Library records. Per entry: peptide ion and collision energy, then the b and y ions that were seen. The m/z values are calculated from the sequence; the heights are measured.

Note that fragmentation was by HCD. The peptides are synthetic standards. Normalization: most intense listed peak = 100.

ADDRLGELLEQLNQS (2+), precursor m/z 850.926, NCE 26
187.07 / 1 = b2, 234.11 / 62 = y2, 348.15 / 77 = y3, 435.72 / 2 = b8 2+, 458.20 / 12 = b4, 461.24 / 29 = y4, 492.26 / 7 = b9 2+, 556.78 / 17 = b10 2+, 571.28 / 28 = b5, 589.29 / 29 = y5,
620.81 / 48 = b11 2+, 628.30 / 10 = b6, 677.35 / 30 = b12 2+, 718.34 / 19 = y6, 734.38 / 31 = b13 2+, 757.35 / 34 = b7, 757.89 / 1 = y13 2+, 798.40 / 100 = b14 2+, 815.41 / 1 = y14 2+, 831.42 / 10 = y7,
870.43 / 47 = b8, 944.50 / 6 = y8, 983.52 / 80 = b9, 1112.56 / 64 = b10, 1130.57 / 3 = y10, 1240.62 / 59 = b11, 1243.65 / 1 = y11, 1353.70 / 71 = b12, 1467.74 / 38 = b13

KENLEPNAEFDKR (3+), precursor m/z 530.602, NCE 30
152.11 / 7 = y2 2+, 175.12 / 23 = y1, 258.14 / 7 = b2, 283.16 / 10 = y4 2+, 303.21 / 64 = y2, 307.66 / 4 = b5 2+, 347.68 / 11 = y5 2+, 356.19 / 4 = b6 2+, 372.19 / 20 = b3, 383.20 / 18 = y6 2+,
413.21 / 7 = b7 2+, 418.24 / 20 = y3, 440.22 / 7 = y7 2+, 448.73 / 9 = b8 2+, 485.27 / 23 = b4, 488.75 / 100 = y8 2+, 553.27 / 10 = y9 2+, 565.31 / 60 = y4, 609.81 / 31 = y10 2+, 614.31 / 74 = b5,
694.35 / 58 = y5, 711.37 / 8 = b6, 765.39 / 42 = y6, 825.41 / 23 = b7, 879.43 / 23 = y7, 896.45 / 8 = b8, 976.48 / 32 = y8

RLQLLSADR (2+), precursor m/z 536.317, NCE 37
175.12 / 100 = y1, 270.19 / 3 = b2, 290.15 / 2 = y2, 356.23 / 2 = b6 2+, 361.18 / 2 = y3, 398.25 / 6 = b3, 448.22 / 8 = y4, 511.34 / 13 = b4, 561.30 / 10 = y5, 624.42 / 14 = b5,
674.38 / 10 = y6, 711.45 / 10 = b6, 782.49 / 8 = b7, 802.44 / 15 = y7, 897.52 / 51 = b8, 915.53 / 25 = y8

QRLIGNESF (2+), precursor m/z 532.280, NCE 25
166.09 / 87 = y1, 253.12 / 77 = y2, 285.17 / 6 = b2, 341.70 / 6 = b6 2+, 382.16 / 5 = y3, 406.22 / 43 = b7 2+, 449.74 / 38 = b8 2+, 496.20 / 4 = y4, 511.34 / 50 = b4, 553.23 / 9 = y5,
568.36 / 11 = b5, 666.31 / 4 = y6, 682.40 / 33 = b6, 779.39 / 2 = y7, 811.44 / 100 = b7, 898.47 / 65 = b8